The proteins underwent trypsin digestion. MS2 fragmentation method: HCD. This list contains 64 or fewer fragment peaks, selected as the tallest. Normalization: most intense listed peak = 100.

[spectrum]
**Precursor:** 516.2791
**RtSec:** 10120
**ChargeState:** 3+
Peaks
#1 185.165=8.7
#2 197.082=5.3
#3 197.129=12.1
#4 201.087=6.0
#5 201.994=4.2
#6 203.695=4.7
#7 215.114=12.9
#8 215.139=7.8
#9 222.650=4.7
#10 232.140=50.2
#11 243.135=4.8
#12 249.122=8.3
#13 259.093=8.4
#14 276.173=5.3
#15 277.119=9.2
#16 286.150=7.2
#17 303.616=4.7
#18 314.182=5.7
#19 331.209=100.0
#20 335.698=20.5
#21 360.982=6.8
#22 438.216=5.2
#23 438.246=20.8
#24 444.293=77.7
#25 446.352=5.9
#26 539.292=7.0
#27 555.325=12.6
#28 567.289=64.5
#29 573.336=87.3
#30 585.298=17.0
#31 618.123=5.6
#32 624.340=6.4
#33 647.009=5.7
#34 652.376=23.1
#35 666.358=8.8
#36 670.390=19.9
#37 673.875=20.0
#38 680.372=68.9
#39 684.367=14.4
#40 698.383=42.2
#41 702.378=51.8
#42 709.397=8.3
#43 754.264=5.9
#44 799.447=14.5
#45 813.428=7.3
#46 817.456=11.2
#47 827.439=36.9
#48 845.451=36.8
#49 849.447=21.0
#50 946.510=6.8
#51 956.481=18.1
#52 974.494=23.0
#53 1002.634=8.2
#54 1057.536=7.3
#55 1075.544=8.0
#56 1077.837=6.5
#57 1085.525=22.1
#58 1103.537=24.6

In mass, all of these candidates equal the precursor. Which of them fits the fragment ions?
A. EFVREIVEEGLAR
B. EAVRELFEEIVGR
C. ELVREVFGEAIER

It is B, EAVRELFEEIVGR.

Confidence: confident, 99%
Explained peaks: b2 (201.087); y2-NH3 (215.114); int(EL-CO) (215.139); y4++ (222.650); y2 (232.140); int(EL) (243.135); int(FE-CO) (249.122); int(EE) (259.093); int(FE) (277.119); int(RE) (286.150); y3-NH3 (314.182); y3 (331.209); b4-H2O (438.246); y4 (444.293); y5-H2O (555.325); b5-H2O (567.289); y5 (573.336); b5 (585.298); y10++ (624.340); a6 (670.390); y11++ (673.875); b6-H2O (680.372); y6-H2O (684.367); b6 (698.383); y6 (702.378); y12++ (709.397); a7 (817.456); b7-H2O (827.439); b7 (845.451); y7 (849.447); b8-H2O (956.481); b8 (974.494); a9 (1075.544); b9-H2O (1085.525); b9 (1103.537)